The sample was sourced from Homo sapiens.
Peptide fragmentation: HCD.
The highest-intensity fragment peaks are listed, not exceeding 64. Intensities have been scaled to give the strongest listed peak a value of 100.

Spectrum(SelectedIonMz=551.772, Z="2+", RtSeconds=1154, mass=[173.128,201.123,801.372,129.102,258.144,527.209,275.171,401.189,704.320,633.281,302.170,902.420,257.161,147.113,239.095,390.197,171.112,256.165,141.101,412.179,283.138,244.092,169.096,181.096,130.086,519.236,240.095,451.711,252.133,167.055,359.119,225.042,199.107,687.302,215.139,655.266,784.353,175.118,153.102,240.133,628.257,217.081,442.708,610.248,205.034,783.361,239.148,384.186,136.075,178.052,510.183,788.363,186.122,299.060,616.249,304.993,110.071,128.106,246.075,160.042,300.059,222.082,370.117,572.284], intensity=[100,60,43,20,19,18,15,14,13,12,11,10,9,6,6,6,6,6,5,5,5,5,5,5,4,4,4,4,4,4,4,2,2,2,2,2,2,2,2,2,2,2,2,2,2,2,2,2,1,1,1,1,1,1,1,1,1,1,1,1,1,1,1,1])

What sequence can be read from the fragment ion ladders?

Precursor m/z 551.772, charge 2+, neutral mass 1101.529 Da.

y series, C-terminal residue first, counted from water plus a proton (19.018):
y1 147.113: +128.095 = K
y2 275.171: +128.058 = Q
y3 390.197: +115.026 = D
y4 519.236: +129.039 = E
y5 633.281: +114.045 = N
y6 704.320: +71.039 = A
y7 801.372: +97.052 = P
y8 902.420: +101.048 = T
Whole peptide (MH+) minus the last y ion: 200.12 = perhaps L/I + S, or T + V (order unknown)

b ions, from the N-terminus, starting at a proton (1.007):
b2 201.123: +200.116 = perhaps L/I + S, or T + V (order unknown)
b3 302.170: +101.047 = T

Sequence with mass gaps: [200.116]TPANEDQK.

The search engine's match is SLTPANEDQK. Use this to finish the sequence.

- SL: calculated 200.116, observed 200.116
Calculated mass 1101.530 Da; observed 1101.529 Da.

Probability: 0.99
Ions assigned: y1-H2O+ 129.102, y1-NH3+ 130.086, int PA-CO 141.101, y1+ 147.113, int PA 169.096, int TP-CO 171.112, a2+ 173.128, int TP-H2O 181.096, int TP 199.107, b2+ 201.123, int LT 215.139, int NE 244.092, y2-H2O+ 257.161, y2-NH3+ 258.144, y2+ 275.171, int PAN 283.138, b3+ 302.170, int NED 359.119, int TPAN 384.186, y3+ 390.197, y7++ 401.189, int PANE 412.179, y8-H2O++ 442.708, y8++ 451.711, y4+ 519.236, int PANED 527.209, y5-NH3+ 616.249, y5+ 633.281, int PANEDQ 655.266, y6+ 704.320, y7-H2O+ 783.361, y7+ 801.372, y8+ 902.420